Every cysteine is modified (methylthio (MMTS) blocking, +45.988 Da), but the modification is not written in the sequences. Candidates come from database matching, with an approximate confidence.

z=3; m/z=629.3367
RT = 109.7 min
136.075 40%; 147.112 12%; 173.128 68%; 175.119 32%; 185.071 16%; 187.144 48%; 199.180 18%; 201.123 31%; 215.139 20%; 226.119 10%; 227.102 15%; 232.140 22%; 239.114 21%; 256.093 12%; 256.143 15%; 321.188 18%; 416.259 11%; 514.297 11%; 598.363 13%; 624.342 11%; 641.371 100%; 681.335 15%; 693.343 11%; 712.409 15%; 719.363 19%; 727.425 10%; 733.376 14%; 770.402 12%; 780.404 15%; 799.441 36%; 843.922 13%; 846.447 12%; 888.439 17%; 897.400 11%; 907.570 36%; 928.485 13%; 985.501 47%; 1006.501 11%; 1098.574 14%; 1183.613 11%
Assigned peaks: {"y_1+": 175.119, "y_3+": 416.259, "y_5+": 641.371, "y_5++": 321.188, "y_6+": 712.409, "y_7+": 799.441, "y_8+": 928.485, "y_9+": 985.501, "y_10+": 1098.574, "b_2+": 201.123, "y_5-NH3+": 624.342, "b_8-H2O+": 770.402, "a_2+": 173.128, "int. PQ": 226.119}
Match: SLQATSSILGESAPQLQR [very high]
Mods: none; Precursor error: -1.2 ppm; Share of listed intensity explained: 48%; Bonds covered: 9 of 17; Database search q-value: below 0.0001; Neutral mass: 1884.988 Da

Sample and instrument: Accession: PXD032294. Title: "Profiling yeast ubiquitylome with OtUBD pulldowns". This sample is of Saccharomyces cerevisiae origin. Digested with trypsin. Analysis was carried out on Q Exactive.